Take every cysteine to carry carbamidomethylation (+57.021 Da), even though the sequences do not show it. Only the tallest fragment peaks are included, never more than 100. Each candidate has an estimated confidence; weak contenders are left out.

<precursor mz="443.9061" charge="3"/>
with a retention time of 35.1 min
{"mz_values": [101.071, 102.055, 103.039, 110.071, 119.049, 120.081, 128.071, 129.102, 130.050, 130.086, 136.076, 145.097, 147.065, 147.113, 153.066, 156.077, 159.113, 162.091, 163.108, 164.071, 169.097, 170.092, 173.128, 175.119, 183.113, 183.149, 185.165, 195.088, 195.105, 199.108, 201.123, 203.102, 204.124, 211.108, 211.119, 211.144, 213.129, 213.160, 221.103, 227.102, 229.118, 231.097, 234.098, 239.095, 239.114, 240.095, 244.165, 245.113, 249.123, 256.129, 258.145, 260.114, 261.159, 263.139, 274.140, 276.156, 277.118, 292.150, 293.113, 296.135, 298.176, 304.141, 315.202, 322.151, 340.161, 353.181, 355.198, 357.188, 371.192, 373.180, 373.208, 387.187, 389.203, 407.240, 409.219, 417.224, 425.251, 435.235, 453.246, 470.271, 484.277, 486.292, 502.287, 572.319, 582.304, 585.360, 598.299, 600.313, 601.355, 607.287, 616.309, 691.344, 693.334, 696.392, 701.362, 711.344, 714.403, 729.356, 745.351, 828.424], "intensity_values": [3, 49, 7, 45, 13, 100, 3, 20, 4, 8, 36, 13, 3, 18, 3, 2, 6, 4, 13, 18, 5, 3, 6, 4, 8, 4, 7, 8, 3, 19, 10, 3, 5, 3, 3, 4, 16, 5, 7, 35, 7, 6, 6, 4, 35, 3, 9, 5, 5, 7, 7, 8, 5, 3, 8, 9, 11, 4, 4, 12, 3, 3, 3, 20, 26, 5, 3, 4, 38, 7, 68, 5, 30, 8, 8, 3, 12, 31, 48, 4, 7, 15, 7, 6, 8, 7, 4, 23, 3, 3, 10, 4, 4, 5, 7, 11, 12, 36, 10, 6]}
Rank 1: HTTIFEVLP[+15.9949]EK
Confidence in the match: 0.55
Measured neutral mass: 1328.696 Da
Annotation: imm E (102.055), imm H (110.071), imm F (120.081), y1-H2O (129.102), y1-NH3 (130.086), y1 (147.113), int. VL-CO (185.165), y3 2+ (195.105), int. EV-CO (201.123), int. TT (203.102), int. EV-H2O (211.108), a2 (211.119), int. VL (213.160), b2-H2O (221.103), int. EV (229.118), b2 (239.114), int. FE-CO (249.123), y2-H2O (258.145), int. IF (261.159), y2 (276.156), int. FE (277.118), b3-H2O (322.151), b3 (340.161), y6-NH3 2+ (357.188), y3-H2O (371.192), y3 (389.203), a4 (425.251), b4-H2O (435.235), b4 (453.246), y4-H2O (484.277), y4 (502.287), a5 (572.319), b5-H2O (582.304), b5 (600.313), y5 (601.355), a6 (701.362), b6-H2O (711.344), b6 (729.356), b7 (828.424)

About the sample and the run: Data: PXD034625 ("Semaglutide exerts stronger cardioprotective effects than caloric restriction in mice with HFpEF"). Species of origin: Mus musculus. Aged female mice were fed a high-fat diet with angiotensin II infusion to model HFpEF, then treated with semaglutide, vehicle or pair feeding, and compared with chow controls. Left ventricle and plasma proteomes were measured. Proteins from plasma digested with trypsin, peptides fractionated offline (Dionex Ultimate 3000), separated by Easy-nLC 1200 and measured on Orbitrap Exploris 480 or Q Exactive HF; DDA library runs, DIA for samples. Experimental condition: material: blood plasma. The enzyme used for digestion was trypsin. Ion dissociation was performed by HCD.